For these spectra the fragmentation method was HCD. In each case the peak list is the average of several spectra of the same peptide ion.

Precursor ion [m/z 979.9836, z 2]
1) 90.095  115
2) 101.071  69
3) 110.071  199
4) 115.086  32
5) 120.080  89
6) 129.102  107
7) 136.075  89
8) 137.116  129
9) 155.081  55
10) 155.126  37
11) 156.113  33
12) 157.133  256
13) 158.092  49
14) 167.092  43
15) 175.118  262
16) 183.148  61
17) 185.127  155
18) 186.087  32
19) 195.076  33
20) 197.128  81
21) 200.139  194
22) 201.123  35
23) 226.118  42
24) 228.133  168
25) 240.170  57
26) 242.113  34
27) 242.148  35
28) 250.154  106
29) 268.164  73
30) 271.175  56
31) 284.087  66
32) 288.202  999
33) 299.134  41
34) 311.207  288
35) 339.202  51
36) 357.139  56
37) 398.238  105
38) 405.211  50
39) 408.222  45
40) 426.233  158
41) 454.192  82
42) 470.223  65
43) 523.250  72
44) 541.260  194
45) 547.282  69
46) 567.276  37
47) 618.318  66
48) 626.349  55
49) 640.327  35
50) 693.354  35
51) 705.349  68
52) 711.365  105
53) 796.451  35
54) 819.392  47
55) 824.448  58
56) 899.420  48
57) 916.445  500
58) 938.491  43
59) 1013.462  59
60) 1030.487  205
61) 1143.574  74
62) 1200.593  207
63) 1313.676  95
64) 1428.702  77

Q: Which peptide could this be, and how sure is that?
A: AIMAS(+57.02)DLGLNPNSAGSDIR
P(correct): 99%

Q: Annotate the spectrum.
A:
* 175.118 = y1
* 288.202 = y2
* 547.282 = y5
* 618.318 = y6
* 705.349 = y7
* 819.392 = y8
* 916.445 = y9
* 1030.487 = y10
* 1143.574 = y11
* 1200.593 = y12
* 1313.676 = y13
* 1428.702 = y14
* 185.127 = b2
* 158.092 = y1-NH3
* 271.175 = y2-NH3
* 899.420 = y9-NH3
* 1013.462 = y10-NH3
* 157.133 = a2
* 200.139 = int. LN-CO
* 228.133 = int. LN
* 299.134 = int. PNS
* 398.238 = int. LGLN

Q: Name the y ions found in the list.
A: y1, y2, y5, y6, y7, y8, y9, y10, y11, y12, y13 and y14.

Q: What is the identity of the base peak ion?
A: m/z 288.202 is identified as y2, representing the last 2 residues (IR), charge 1+.

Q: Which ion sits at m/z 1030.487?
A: m/z 1030.487 is labelled y10, which refers to the last 10 residues (NPNSAGSDIR), charge 1+.